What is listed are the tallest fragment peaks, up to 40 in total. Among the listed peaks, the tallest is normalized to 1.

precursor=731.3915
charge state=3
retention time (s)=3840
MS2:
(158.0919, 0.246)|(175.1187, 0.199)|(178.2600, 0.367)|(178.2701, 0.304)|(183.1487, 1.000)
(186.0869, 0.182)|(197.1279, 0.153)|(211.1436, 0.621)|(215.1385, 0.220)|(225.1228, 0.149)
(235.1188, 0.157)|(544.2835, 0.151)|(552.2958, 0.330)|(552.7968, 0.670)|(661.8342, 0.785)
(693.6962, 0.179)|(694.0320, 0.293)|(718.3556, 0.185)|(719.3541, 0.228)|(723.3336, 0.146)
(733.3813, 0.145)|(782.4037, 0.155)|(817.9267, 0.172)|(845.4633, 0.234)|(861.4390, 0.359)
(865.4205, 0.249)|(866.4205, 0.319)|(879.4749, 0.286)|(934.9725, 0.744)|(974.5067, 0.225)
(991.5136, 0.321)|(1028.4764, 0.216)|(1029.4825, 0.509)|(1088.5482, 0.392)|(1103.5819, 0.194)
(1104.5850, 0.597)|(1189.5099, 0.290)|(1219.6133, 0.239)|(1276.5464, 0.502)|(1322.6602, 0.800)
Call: IPIFSAAGLPHNEIAAQIC[+71.0371]R 70%
Measured neutral mass: 2191.153 Da
Peak identities: 175.1187 y1+; 845.4633 y7+; 974.5067 y8+; 1088.5482 y9+; 1322.6602 y11+; 661.8342 y11++; 782.4037 y14++; 817.9267 y15++; 861.4390 y16++; 934.9725 y17++; 991.5136 y18++; 693.6962 y19+++; 211.1436 b2+; 158.0919 y1-NH3+; 183.1487 a2+; 235.1188 int PH; 694.0320 y19+++ 13C

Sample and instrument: Recorded for this sample: organism: Papio (baboon). Enzymatic digestion was performed using trypsin. Which instrument and fragmentation? Orbitrap Fusion Lumos and HCD.